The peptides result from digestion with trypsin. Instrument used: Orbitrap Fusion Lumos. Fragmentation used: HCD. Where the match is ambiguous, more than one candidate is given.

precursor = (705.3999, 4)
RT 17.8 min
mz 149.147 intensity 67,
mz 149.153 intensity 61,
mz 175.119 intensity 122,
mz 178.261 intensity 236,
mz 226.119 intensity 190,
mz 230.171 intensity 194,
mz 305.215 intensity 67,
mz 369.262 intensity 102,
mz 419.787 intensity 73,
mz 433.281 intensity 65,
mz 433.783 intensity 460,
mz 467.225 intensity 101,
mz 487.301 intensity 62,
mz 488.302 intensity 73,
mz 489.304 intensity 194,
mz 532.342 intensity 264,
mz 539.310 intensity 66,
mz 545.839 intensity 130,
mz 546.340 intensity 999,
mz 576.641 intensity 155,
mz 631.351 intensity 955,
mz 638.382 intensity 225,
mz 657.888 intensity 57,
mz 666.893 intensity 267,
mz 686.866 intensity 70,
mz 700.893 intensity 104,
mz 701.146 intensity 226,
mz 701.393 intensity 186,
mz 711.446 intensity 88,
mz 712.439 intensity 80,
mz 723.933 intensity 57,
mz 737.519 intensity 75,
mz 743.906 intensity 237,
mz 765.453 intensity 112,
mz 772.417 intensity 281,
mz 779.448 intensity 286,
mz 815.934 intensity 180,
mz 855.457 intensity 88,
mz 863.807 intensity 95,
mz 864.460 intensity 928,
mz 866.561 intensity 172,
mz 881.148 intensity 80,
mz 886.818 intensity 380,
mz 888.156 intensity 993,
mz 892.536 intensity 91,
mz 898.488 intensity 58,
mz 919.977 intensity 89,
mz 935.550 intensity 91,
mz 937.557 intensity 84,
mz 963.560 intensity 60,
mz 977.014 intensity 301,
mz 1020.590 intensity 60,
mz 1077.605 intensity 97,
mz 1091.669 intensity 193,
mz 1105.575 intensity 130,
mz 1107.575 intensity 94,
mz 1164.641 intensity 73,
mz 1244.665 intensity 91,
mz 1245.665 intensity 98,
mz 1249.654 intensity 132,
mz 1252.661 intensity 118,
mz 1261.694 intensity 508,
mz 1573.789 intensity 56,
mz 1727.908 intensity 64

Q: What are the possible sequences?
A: [+304.2071]-K[+304.2071]EPQPSGPQPSGGAGGGGGK[+304.2071]R
P(correct): 99%

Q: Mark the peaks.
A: 546.340 (b4^2), 631.351 (y12^2), 864.460 (y17^2), 1261.694 (y12), 433.783 (b2^2), 977.014 (y19^2), 779.448 (b9^2), 772.417 (y15^2), 666.893 (b7^2), 743.906 (y14^2), 701.146 (precursor-NH3^4), 638.382 (b6^2), 1091.669 (b4), 226.119 (int(PQ)), 701.393 (precursor-NH3^4 13C), 815.934 (y16^2), 866.561 (b2), 576.641 (y17^3), 175.119 (y1), 700.893 (precursor-H2O^4), 369.262 (b1^2), 467.225 (int(PQPSG)), 1245.665 (y12-NH3 13C), 1077.605 (y10), 892.536 (y7), 1244.665 (y12-NH3), 919.977 (y18-NH3^2), 855.457 (y17-H2O^2), 737.519 (b1), 1164.641 (y11), 686.866 (y13-NH3^2), 305.215 (cleaved tag), 539.310 (y10^2), 1727.908 (y17), 963.560 (y8), 1020.590 (y9), 657.888 (b7-H2O^2)

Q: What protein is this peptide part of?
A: Mitochondrial inner membrane m-AAA protease component AFG3L2 (Afg3l2, Q8JZQ2), residues 97 to 117.